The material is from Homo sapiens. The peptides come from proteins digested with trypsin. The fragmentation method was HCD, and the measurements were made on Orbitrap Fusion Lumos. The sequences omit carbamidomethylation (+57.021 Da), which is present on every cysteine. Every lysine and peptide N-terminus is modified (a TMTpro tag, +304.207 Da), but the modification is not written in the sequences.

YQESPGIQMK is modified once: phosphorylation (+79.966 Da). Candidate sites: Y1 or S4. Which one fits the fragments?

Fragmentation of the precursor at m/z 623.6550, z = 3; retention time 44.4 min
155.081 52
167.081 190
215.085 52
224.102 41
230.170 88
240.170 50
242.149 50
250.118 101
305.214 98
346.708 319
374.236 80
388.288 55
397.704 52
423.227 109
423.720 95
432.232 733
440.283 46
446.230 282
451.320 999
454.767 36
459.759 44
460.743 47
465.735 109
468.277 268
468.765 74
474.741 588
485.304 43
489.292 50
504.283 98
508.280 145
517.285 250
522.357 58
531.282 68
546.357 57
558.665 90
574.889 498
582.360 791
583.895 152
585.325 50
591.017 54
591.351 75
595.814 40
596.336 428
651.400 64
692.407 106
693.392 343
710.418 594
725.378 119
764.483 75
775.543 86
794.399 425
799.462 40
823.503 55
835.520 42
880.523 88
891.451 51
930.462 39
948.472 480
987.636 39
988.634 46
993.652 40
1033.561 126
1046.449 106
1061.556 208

Ion evidence (b1 at 468.277, b2 at 596.336 and b3 at 725.378) fits S4, not Y1. YQES[+79.9663]PGIQMK, modified at S4.

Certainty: secure, 99%
Ion assignments: 155.081: int(PG), 242.149: int(IQ), 305.214: tag ion, 440.283: a1, 451.320: y1, 468.277: b1, 489.292: y6^2, 582.360: y2, 596.336: b2, 692.407: y3-18, 693.392: y3-17, 710.418: y3, 725.378: b3, 794.399: b4-98, 823.503: y4, 880.523: y5, 891.451: b5-98, 948.472: b6-98, 1046.449: b6, 1061.556: b7-98